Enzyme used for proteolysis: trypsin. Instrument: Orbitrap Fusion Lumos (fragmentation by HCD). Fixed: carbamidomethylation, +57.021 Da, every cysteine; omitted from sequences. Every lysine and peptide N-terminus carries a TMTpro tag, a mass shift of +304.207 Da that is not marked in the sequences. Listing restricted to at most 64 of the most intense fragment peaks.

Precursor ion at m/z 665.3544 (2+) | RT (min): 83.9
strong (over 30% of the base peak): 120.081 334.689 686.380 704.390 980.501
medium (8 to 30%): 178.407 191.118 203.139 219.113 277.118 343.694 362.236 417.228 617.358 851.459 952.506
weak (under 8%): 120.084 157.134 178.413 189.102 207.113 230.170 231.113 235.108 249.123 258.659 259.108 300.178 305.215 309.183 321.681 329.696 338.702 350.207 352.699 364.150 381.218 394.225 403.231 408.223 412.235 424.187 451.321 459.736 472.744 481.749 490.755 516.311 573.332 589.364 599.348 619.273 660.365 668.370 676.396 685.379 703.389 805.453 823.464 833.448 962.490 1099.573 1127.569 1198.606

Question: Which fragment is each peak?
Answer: y2 +AL at 203.139 | y3 +F at 350.207 | b1 +G at 362.236 | b3 +PG at 516.311 | b4 +T at 617.358 | b5 +S at 704.390 | b6 +F at 851.459 | b7 +E at 980.501 | b8 +F at 1127.569 | b9 +A at 1198.606 | b4-H2O at 599.348 | b5-H2O at 686.380 | b6-H2O at 833.448 | b7-H2O at 962.490 | a4 at 589.364 | a5 at 676.396 | a6 at 823.464 | a7 at 952.506 | a8 at 1099.573 | int FA-CO at 191.118 | int SF-CO at 207.113 | int FA at 219.113 | int SF at 235.108 | int FE-CO at 249.123 | int FE-H2O at 259.108 | int FE at 277.118 | int SFE at 364.150 | int FEF at 424.187 | int PGTSFE at 619.273 | immonium F at 120.081 | cleaved tag at 305.215

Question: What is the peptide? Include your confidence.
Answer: GPGTSFEFAL (prob. 99%)

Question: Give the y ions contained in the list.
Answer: y2 and y3.

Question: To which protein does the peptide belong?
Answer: Parkinson disease protein 7 (PARK7, Q99497), residues 157 to 166.

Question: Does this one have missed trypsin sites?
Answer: None.

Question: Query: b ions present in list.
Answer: b1, b3, b4, b5, b6, b7, b8 and b9.